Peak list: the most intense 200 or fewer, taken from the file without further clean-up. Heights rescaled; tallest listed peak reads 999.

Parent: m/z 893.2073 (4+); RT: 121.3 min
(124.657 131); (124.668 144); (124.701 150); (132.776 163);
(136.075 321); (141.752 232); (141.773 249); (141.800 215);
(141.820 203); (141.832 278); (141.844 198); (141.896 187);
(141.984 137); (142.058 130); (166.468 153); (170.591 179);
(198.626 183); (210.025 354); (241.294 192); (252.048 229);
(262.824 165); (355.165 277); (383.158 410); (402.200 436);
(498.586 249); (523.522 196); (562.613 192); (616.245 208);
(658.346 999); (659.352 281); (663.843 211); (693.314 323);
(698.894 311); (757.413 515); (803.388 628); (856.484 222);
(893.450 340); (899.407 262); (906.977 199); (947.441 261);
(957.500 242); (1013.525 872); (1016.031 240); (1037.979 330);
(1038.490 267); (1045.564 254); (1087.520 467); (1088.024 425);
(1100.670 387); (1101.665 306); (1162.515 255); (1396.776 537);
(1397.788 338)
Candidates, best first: {"R[Label:13C(6)]PHDYQPLPGMSENPSVYVPGVVSTVVPDSAHK[Label:2H(4)]": "weak"}
Marked peaks: 658.346 y6, 1013.525 b8, 803.388 b6, 1396.776 y14, 757.413 y7, 1087.520 b19^2+, 402.200 b6^2+, 1088.024 b19^2+ iso1, 1397.788 y14 iso1, 1037.979 b18^2+, 136.075 imm. Y, 698.894 y14^2+, 659.352 y6 iso1, 947.441 b17-18^2+, 856.484 y8

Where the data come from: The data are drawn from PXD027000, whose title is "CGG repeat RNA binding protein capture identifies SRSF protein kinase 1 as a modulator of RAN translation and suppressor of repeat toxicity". The sample was prepared from Homo sapiens. Sample details: strain: HEK293T; material: cells; extract: FLAG pull-down of PP7-tagged RNA. The digest was prepared with trypsin. Recorded with HCD fragmentation (instrument: Orbitrap Fusion).